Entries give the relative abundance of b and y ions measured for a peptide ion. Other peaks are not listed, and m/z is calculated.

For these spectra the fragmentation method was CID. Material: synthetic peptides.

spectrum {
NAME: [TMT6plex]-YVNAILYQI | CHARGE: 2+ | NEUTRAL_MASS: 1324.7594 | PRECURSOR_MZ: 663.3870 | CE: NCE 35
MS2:
(260.1605, 14.7) <y2>
(423.2238, 19.1) <y3>
(492.3019, 2.9) <b2>
(536.3079, 17.6) <y4>
(606.3448, 8.8) <b3>
(677.3820, 4.4) <b4>
(790.4661, 47.1) <b5>
(903.5501, 100.0) <b6>
(1066.6134, 50.0) <b7>
}

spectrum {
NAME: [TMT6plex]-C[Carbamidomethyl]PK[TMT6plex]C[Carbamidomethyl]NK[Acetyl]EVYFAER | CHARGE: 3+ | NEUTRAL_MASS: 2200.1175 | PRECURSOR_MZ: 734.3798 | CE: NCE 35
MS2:
(375.1987, 2.0) <y3>
(390.2009, 17.0) <b1>
(422.7594, 5.0) <b3++>
(487.2536, 1.0) <b2>
(502.7747, 5.0) <b4++>
(522.2671, 5.0) <y4>
(542.2771, 1.0) <y8++>
(559.7962, 7.0) <b5++>
(599.2986, 1.0) <y9++>
(644.8489, 18.0) <b6++>
(685.3304, 12.0) <y5>
(709.3702, 29.0) <b7++>
(758.9045, 25.0) <b8++>
(784.3988, 18.0) <y6>
(840.4361, 43.0) <b9++>
(844.5115, 3.0) <b3>
(857.9429, 3.0) <y11++>
(906.4692, 100.0) <y12++>
(913.4414, 27.0) <y7>
(949.4889, 23.0) <b11++>
(1004.5422, 2.0) <b4>
(1014.0102, 67.0) <b12++>
(1083.5470, 5.0) <y8>
(1118.5851, 1.0) <b5>
(1197.5898, 3.0) <y9>
(1357.6205, 3.0) <y10>
}

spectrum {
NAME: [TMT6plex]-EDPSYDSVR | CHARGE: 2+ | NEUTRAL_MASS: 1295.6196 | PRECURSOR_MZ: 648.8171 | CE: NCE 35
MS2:
(359.2128, 5.0) <b1>
(361.2194, 25.0) <y3>
(474.2397, 93.0) <b2>
(476.2463, 1.0) <y4>
(639.3097, 13.0) <y5>
(658.3245, 2.0) <b4>
(821.3879, 3.0) <b5>
(823.3945, 100.0) <y7>
(936.4148, 35.0) <b6>
(938.4214, 4.0) <y8>
(1023.4468, 3.0) <b7>
(1122.5153, 4.0) <b8>
}

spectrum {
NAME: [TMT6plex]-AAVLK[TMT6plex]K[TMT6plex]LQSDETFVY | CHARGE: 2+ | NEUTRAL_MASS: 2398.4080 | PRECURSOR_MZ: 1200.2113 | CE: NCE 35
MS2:
(372.2444, 2.0) <b2>
(428.2180, 1.0) <y3>
(471.3128, 4.0) <b3>
(584.3969, 3.0) <b4>
(706.5020, 10.0) <b7++>
(770.5313, 21.0) <b8++>
(814.0473, 8.0) <b9++>
(860.3672, 2.0) <y7>
(871.5608, 90.0) <b10++>
(908.5165, 2.0) <y11++>
(936.0821, 37.0) <b11++>
(941.6548, 7.0) <b5>
(965.0585, 15.0) <y12++>
(986.6060, 51.0) <b12++>
(988.4258, 2.0) <y8>
(1014.5927, 1.0) <y13++>
(1050.1113, 1.0) <y14++>
(1060.1401, 100.0) <b13++>
(1101.5099, 3.0) <y9>
(1109.6743, 66.0) <b14++>
(1298.9127, 6.0) <b6>
(1411.9968, 5.0) <b7>
(1458.7678, 5.0) <y10>
(1540.0553, 3.0) <b8>
(1816.0256, 4.0) <y11>
(1929.1097, 2.0) <y12>
}

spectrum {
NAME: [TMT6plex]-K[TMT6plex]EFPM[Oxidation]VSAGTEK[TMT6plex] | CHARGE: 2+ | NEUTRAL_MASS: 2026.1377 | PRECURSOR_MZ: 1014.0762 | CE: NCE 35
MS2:
(376.2757, 53.0) <y1>
(505.3183, 18.0) <y2>
(534.2839, 1.0) <y8++>
(587.4281, 47.0) <b1>
(606.3660, 12.0) <y3>
(647.3675, 1.0) <b7++>
(656.3444, 2.0) <y10++>
(663.3875, 36.0) <y4>
(711.3968, 2.0) <b9++>
(716.4707, 77.0) <b2>
(720.8657, 5.0) <y11++>
(734.4246, 23.0) <y5>
(761.9207, 5.0) <b10++>
(821.4566, 63.0) <y6>
(826.4419, 10.0) <b11++>
(863.5391, 100.0) <b3>
(920.5250, 11.0) <y7>
(960.5919, 64.0) <b4>
(1067.5604, 4.0) <y8>
(1107.6273, 8.0) <b5>
(1164.6132, 73.0) <y9>
(1206.6957, 23.0) <b6>
(1293.7277, 16.0) <b7>
(1311.6816, 44.0) <y10>
(1364.7648, 20.0) <b8>
(1421.7863, 7.0) <b9>
(1440.7242, 30.0) <y11>
(1522.8340, 9.0) <b10>
(1651.8766, 43.0) <b11>
}

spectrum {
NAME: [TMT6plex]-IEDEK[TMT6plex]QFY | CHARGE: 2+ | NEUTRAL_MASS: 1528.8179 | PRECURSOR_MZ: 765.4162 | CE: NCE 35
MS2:
(343.2543, 10.0) <b1>
(472.2969, 15.0) <b2>
(537.3158, 12.0) <b5++>
(587.3238, 87.0) <b3>
(601.3451, 48.0) <b6++>
(674.8793, 100.0) <b7++>
(716.3664, 16.0) <b4>
(814.4661, 20.0) <y4>
(943.5087, 66.0) <y5>
(1058.5356, 19.0) <y6>
(1073.6243, 3.0) <b5>
(1187.5781, 23.0) <y7>
(1201.6829, 1.0) <b6>
}

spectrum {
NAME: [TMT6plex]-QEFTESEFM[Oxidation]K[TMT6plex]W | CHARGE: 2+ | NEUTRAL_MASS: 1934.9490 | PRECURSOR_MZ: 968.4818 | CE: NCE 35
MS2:
(358.2288, 17.9) <b1>
(487.2714, 32.2) <b2>
(562.3550, 17.9) <y2>
(601.2917, 3.6) <y7++>
(634.3398, 25.0) <b3>
(709.3904, 10.7) <y3>
(735.3875, 14.3) <b4>
(856.4589, 21.4) <y4>
(864.4301, 46.4) <b5>
(866.4368, 100.0) <b10++>
(951.4621, 32.2) <b6>
(985.5015, 3.6) <y5>
(1072.5334, 25.0) <y6>
(1080.5046, 28.6) <b7>
(1201.5760, 7.1) <y7>
(1227.5731, 14.3) <b8>
(1302.6238, 14.3) <y8>
(1374.6085, 10.7) <b9>
(1449.6921, 17.9) <y9>
(1578.7347, 14.3) <y10>
}

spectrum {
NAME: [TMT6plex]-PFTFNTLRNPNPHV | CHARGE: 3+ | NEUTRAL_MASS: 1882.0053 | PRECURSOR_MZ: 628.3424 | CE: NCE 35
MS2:
(255.1452, 1.0) <y2>
(352.1979, 5.0) <y3>
(563.2936, 2.0) <y5>
(575.3391, 4.0) <b3>
(603.8453, 5.0) <b8++>
(660.8668, 11.0) <b9++>
(709.3931, 2.0) <b10++>
(722.4075, 2.0) <b4>
(766.4146, 100.0) <b11++>
(814.9410, 6.0) <b12++>
(833.4377, 1.0) <y7>
(836.4504, 2.0) <b5>
(883.4704, 3.0) <b13++>
(937.4981, 1.0) <b6>
}

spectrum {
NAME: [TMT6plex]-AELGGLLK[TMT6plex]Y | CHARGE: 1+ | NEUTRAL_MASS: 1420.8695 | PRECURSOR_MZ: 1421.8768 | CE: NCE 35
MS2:
(430.2499, 3.0) <b2>
(539.3391, 9.0) <y2>
(543.3340, 3.0) <b3>
(600.3555, 5.0) <b4>
(652.4232, 8.0) <y3>
(657.3769, 11.0) <b5>
(765.5072, 3.0) <y4>
(770.4610, 20.0) <b6>
(822.5287, 6.0) <y5>
(879.5501, 14.0) <y6>
(883.5450, 23.0) <b7>
(992.6342, 21.0) <y7>
(1121.6768, 13.0) <y8>
(1240.8030, 100.0) <b8>
}

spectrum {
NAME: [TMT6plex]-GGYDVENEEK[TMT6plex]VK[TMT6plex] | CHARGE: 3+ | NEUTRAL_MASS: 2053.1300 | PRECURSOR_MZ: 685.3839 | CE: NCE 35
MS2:
(287.1917, 3.0) <b1>
(344.2131, 3.0) <b2>
(376.2757, 33.0) <y1>
(416.8047, 47.0) <y3++>
(475.3441, 20.0) <y2>
(481.3260, 33.0) <y4++>
(507.2765, 6.0) <b3>
(545.8472, 13.0) <y5++>
(602.8687, 63.0) <y6++>
(622.3034, 100.0) <b4>
(667.3900, 10.0) <y7++>
(716.9242, 89.0) <y8++>
(721.3718, 12.0) <b5>
(774.4377, 6.0) <y9++>
(790.4039, 28.0) <b10++>
(832.6021, 9.0) <y3>
(839.9380, 17.0) <b11++>
(850.4144, 29.0) <b6>
(855.9694, 4.0) <y10++>
(884.4801, 8.0) <y11++>
(961.6447, 5.0) <y4>
(964.4573, 9.0) <b7>
(1090.6873, 2.0) <y5>
(1093.4999, 14.0) <b8>
(1204.7301, 4.0) <y6>
(1222.5425, 11.0) <b9>
(1333.7727, 1.0) <y7>
}

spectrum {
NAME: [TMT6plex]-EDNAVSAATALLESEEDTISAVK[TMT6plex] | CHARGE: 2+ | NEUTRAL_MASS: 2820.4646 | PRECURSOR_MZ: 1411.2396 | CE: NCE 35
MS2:
(474.2397, 34.0) <b2>
(475.3441, 17.0) <y2>
(546.3813, 14.0) <y3>
(588.2827, 37.0) <b3>
(633.4133, 46.0) <y4>
(659.3198, 59.0) <b4>
(718.8695, 5.0) <y11++>
(746.4974, 15.0) <y5>
(758.3882, 79.0) <b5>
(775.4116, 4.0) <y12++>
(845.4202, 37.0) <b6>
(847.5450, 63.0) <y6>
(867.4722, 12.0) <y14++>
(916.4573, 39.0) <b7>
(953.5145, 7.0) <y16++>
(962.5720, 58.0) <y7>
(987.4944, 78.0) <b8>
(1032.5491, 18.0) <y18++>
(1082.0834, 22.0) <y19++>
(1088.5421, 66.0) <b9>
(1091.6146, 50.0) <y8>
(1117.6019, 22.0) <y20++>
(1159.5792, 73.0) <b10>
(1220.6571, 39.0) <y9>
(1232.1368, 38.0) <y22++>
(1272.6633, 100.0) <b11>
(1307.6892, 79.0) <y10>
(1385.7474, 47.0) <b12>
(1436.7318, 83.0) <y11>
(1514.7899, 45.0) <b13>
(1549.8158, 62.0) <y12>
(1601.8220, 16.0) <b14>
(1662.8999, 62.0) <y13>
(1730.8646, 20.0) <b15>
(1733.9370, 45.0) <y14>
(1834.9847, 40.0) <y15>
(1859.9072, 11.0) <b16>
(1906.0219, 47.0) <y16>
(1974.9341, 47.0) <b17>
(1977.0590, 41.0) <y17>
}

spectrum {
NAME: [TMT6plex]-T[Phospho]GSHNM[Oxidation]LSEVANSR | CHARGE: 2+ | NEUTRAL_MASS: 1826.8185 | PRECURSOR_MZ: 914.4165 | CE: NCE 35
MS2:
(262.1510, 2.0) <y2>
(376.1939, 21.0) <y3>
(411.1842, 37.0) <b1>
(447.2310, 21.0) <y4>
(468.2057, 4.0) <b2>
(533.7332, 1.0) <b7++>
(546.2994, 36.0) <y5>
(555.2377, 5.0) <b3>
(637.3013, 2.0) <y11++>
(675.3420, 18.0) <y6>
(680.8173, 2.0) <y12++>
(691.3047, 5.0) <b10++>
(692.2966, 11.0) <b4>
(709.3281, 11.0) <y13++>
(726.8232, 10.0) <b11++>
(762.3741, 13.0) <y7>
(783.8447, 3.0) <b12++>
(806.3395, 15.0) <b5>
(827.3607, 14.0) <b13++>
(875.4581, 100.0) <y8>
(953.3749, 3.0) <b6>
(1022.4935, 4.0) <y9>
(1066.4590, 9.0) <b7>
(1136.5365, 18.0) <y10>
(1153.4911, 2.0) <b8>
(1273.5953, 20.0) <y11>
(1282.5337, 11.0) <b9>
(1360.6274, 5.0) <y12>
(1381.6021, 9.0) <b10>
(1417.6488, 53.0) <y13>
(1452.6392, 7.0) <b11>
(1566.6821, 1.0) <b12>
(1653.7141, 2.0) <b13>
}

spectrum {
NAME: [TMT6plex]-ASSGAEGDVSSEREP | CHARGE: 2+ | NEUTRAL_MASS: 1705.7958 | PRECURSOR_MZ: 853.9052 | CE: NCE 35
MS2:
(301.2073, 1.0) <b1>
(388.2393, 8.0) <b2>
(401.2143, 15.0) <y3>
(402.1983, 2.0) <y7++>
(475.2714, 6.0) <b3>
(530.2569, 6.0) <y4>
(532.2928, 6.0) <b4>
(603.3300, 7.0) <b5>
(617.2889, 5.0) <y5>
(660.2891, 4.0) <y13++>
(703.8051, 3.0) <y14++>
(704.3210, 11.0) <y6>
(732.3726, 53.0) <b6>
(789.3940, 9.0) <b7>
(796.3735, 70.0) <b14++>
(803.3893, 100.0) <y7>
(904.4210, 96.0) <b8>
(918.4163, 3.0) <y8>
(975.4378, 22.0) <y9>
(1003.4894, 12.0) <b9>
(1090.5214, 14.0) <b10>
(1104.4803, 15.0) <y10>
(1175.5175, 6.0) <y11>
(1177.5535, 4.0) <b11>
(1232.5389, 14.0) <y12>
(1306.5961, 13.0) <b12>
(1319.5709, 11.0) <y13>
}